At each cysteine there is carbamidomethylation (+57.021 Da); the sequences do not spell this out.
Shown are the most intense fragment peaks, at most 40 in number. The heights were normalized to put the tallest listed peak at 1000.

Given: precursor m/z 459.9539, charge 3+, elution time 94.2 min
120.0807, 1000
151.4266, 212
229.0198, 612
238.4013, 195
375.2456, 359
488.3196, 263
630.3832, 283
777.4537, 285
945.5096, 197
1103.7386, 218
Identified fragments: 630.3832 (y6) | 777.4537 (y7 +F) | 488.3196 (b4) | 120.0807 (F immonium)
First choice: KLFVLFGAEILK
Confidence: 90%
Theoretical neutral mass: 1376.8432 Da; Bonds covered: 3 of 11; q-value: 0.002; Protein: Transaldolase (TALDO1, P37837); Measured neutral mass: 1376.840 Da; Order taken from the database: K1-V4, G7-K12

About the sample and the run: Sample origin: Homo sapiens. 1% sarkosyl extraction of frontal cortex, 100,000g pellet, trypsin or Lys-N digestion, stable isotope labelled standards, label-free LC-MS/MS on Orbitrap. The sample: material: frontal cortex; clinical group: Alzheimer's disease. Protease used: Lys-N. Instrument and fragmentation method: Orbitrap Eclipse, HCD.